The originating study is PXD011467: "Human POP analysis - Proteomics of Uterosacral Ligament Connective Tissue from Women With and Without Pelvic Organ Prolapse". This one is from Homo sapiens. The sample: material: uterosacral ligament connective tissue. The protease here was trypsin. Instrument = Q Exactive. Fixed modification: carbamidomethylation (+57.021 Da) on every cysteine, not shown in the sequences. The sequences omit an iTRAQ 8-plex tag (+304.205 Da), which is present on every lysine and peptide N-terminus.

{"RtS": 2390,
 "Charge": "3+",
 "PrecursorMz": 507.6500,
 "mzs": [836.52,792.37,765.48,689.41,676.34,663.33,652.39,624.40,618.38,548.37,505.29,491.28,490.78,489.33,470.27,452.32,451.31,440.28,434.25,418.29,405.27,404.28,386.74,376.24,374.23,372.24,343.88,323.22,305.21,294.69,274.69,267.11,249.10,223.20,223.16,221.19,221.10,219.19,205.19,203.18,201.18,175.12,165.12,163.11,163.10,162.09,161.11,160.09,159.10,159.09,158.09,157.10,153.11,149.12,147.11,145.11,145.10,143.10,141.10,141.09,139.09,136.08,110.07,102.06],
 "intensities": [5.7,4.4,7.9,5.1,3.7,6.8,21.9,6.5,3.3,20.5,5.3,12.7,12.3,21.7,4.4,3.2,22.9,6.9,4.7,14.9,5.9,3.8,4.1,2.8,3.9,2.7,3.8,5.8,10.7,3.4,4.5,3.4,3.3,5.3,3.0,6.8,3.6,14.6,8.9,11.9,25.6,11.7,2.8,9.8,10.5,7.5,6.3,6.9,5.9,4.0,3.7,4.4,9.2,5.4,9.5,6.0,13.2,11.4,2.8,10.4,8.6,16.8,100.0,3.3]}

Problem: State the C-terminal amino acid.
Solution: Lysine [K].

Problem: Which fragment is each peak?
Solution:
Imm-H	110.07
Imm-Y	136.08
y2^2	274.69
intact tag	305.21
b1	418.29
y1	451.31
b2	489.33
y2	548.37
a3	624.40
b3	652.39
b4	765.48
b5	836.52

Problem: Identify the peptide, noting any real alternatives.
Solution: LAYIAHPK, 0.99